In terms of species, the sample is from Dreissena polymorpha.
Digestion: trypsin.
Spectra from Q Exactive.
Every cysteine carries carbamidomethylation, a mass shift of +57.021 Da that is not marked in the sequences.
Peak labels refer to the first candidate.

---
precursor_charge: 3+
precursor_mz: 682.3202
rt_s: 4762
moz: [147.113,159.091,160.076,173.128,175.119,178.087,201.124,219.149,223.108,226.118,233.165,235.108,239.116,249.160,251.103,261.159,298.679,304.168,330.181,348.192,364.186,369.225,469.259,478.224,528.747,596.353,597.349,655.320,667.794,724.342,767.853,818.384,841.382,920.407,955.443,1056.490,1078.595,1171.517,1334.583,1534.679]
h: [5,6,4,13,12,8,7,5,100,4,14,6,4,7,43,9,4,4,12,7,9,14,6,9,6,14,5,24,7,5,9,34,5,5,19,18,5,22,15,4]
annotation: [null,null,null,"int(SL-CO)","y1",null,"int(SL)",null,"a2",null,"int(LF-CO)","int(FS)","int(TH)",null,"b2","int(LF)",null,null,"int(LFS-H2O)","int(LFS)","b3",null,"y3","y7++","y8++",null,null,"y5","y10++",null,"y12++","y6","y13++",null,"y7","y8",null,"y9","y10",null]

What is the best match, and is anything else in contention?
  SYLFSLYDTHYGEFFR [99%]

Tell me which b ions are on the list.
b2 and b3.

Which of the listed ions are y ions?
y1, y3, y5, y6, y7, y8, y9, y10, y12 and y13.

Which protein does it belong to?
26S proteasome non-ATPase regulatory subunit 6 (DPMN_118312, A0A9D4GGJ0), residues 197 to 212.

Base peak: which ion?
What appears at m/z 223.108 is a2, namely the first 2 residues (SY), charge 1+, minus CO.